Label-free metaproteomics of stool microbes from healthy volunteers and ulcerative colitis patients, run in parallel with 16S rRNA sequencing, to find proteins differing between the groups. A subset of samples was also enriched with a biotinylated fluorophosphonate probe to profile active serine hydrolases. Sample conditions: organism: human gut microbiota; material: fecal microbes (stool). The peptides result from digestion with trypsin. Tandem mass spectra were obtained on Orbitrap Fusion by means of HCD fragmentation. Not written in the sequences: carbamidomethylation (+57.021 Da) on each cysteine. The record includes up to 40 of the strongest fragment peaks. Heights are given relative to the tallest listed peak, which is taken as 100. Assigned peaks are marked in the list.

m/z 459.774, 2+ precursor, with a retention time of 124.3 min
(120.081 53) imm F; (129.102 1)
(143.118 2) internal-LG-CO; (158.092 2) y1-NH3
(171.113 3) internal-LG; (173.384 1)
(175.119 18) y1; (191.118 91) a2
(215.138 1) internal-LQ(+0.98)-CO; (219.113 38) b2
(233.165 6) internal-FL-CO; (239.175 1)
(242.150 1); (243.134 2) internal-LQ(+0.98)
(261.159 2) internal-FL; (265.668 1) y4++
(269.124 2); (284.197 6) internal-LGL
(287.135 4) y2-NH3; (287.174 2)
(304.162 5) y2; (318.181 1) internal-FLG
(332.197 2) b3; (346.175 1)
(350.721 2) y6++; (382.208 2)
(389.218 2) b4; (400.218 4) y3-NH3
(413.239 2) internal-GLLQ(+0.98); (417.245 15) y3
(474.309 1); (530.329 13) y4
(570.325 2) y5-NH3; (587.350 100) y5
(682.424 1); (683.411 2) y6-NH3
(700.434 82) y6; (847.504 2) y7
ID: AFLGLLQ(+0.98)R, confident, 99%
Molecular formula: C43H71N11O11; Calculated monoisotopic mass: 917.5335 Da; Explained intensity: 97%; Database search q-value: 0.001; Precursor neutral mass: 917.533 Da; Order taken from the database: none